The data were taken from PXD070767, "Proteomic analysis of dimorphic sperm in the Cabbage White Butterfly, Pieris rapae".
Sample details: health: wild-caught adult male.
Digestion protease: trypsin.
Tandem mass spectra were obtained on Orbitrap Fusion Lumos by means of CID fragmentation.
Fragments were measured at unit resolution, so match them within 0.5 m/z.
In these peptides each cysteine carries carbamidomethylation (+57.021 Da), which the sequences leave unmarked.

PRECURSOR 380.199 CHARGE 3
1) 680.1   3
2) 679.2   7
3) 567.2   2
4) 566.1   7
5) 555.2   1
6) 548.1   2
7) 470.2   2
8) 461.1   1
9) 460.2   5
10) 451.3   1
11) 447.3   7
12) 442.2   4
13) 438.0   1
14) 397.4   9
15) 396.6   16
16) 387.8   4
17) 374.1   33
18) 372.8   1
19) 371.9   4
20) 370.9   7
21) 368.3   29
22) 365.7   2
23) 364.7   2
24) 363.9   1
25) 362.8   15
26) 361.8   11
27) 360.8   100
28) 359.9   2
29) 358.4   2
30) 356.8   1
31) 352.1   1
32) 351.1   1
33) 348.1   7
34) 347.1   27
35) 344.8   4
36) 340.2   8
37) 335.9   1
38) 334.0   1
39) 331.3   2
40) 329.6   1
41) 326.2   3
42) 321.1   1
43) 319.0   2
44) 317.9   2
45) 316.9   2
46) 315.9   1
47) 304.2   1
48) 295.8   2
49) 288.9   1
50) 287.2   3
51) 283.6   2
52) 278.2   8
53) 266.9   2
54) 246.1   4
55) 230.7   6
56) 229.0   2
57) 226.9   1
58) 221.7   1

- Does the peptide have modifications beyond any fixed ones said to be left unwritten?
  No, nothing to report.

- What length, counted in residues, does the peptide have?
  The peptide is 10 residues long.

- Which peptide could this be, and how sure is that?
  - DHTPDLLTAR	confident, 99%

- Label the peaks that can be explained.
  prec-H2O^3 374.1
y3 347.1
b7^2 396.6
y5-H2O^2 278.2
b6^2 340.2
b6 679.2
b5 566.1
b8^2 447.3
y4^2 230.7
y4 460.2
y4-H2O 442.2
y2 246.1
y6^2 344.8
b6 M+1 680.1
y5^2 287.2
b5 M+1 567.2
y4 M+1 461.1

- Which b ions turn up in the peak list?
  b5, b6, b7 and b8.

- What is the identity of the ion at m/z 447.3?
  At m/z 447.3 the ion is b8^2, which denotes the first 8 residues (DHTPDLLT), charge 2+.

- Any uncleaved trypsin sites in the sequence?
  Zero missed sites.